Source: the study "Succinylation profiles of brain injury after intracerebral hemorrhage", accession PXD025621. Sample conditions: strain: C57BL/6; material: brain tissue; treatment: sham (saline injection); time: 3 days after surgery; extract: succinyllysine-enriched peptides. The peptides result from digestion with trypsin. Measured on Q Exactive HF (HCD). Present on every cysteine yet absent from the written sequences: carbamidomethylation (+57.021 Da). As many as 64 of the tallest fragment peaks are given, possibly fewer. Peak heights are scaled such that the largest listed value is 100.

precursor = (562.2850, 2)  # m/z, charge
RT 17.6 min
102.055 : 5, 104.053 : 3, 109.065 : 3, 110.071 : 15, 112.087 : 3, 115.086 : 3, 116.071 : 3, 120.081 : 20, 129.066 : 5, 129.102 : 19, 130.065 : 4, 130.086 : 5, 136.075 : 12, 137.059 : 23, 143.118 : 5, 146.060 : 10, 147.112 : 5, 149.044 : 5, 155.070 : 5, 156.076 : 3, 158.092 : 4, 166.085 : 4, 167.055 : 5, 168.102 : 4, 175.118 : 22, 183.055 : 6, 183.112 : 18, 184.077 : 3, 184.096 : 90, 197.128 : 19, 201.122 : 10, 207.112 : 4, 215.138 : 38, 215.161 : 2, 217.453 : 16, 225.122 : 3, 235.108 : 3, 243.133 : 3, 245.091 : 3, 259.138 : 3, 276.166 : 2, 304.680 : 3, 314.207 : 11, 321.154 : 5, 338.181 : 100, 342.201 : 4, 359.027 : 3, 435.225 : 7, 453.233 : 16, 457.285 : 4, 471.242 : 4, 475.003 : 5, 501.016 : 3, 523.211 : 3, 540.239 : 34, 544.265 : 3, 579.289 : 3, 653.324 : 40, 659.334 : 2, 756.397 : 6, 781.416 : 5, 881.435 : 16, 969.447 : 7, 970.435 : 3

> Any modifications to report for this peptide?
Yes, it bears succinylation on K3.

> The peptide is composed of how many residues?
Residues: 8.

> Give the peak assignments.
175.118 y1 +R, 338.181 y2 +Y, 540.239 y4 +SD, 653.324 y5 +L, 881.435 y6 +K[Succinyl], 243.133 b2 +EI, 471.242 b3 +K[Succinyl], 158.092 y1-NH3, 321.154 y2-NH3, 523.211 y4-NH3, 225.122 b2-H2O, 453.233 b3-H2O, 102.055 a1, 215.138 a2, 183.112 internal LS-H2O, 201.122 internal LS, 314.207 internal IK[Succinyl]-CO, 342.201 internal IK[Succinyl], 112.087 imm R-NH3, 136.075 imm Y

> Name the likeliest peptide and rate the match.
EIK[Succinyl]LSDYR, secure

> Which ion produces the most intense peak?
What appears at m/z 338.181 is y2, namely the last 2 residues (YR), charge 1+.

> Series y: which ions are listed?
y1, y2, y4, y5 and y6.

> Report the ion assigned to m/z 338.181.
The signal at m/z 338.181 corresponds to y2, namely the last 2 residues (YR), charge 1+.

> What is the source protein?
Peroxiredoxin-2 (Prdx2, Q61171), residues 27 to 34.